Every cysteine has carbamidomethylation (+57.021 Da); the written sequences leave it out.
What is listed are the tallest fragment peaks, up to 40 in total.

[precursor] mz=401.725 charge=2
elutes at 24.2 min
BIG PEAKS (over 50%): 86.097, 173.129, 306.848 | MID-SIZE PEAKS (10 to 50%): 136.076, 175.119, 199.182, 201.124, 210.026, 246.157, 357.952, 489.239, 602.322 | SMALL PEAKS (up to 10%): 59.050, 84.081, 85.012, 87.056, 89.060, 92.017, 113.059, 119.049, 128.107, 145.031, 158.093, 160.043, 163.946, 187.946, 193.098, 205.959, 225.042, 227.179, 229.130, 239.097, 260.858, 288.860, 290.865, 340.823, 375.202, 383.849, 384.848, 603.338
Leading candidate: SLLNEAR
Probability correct: 99%
Mods: none
Formula: C33H59N11O12
Calculated mass: 801.4345 Da
Explained intensity: 57%
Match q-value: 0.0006
Source protein: ATP-dependent zinc metalloprotease FtsH (ftsH, O69076)
Location: 581-587
Species: Streptococcus pneumoniae
Neutral mass: 801.435 Da
Stretches of unproven order: S1-L2
Ion assignments:
175.119,y1+
246.157,y2+
375.202,y3+
489.239,y4+
602.322,y5+
201.124,b2+
158.093,y1-NH3+
229.130,y2-NH3+
173.129,a2+
86.097,imm(L/I)
87.056,imm(N)

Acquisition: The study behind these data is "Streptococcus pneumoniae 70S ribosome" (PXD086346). This sample is of Streptococcus pneumoniae TIGR4 origin. Recorded for this sample: strain: TIGR4; material: purified 70S ribosome; genotype: wild type; extract: in-gel trypsin digest, three gel slices. Cleavage enzyme: trypsin. Spectra were acquired on Q Exactive HF.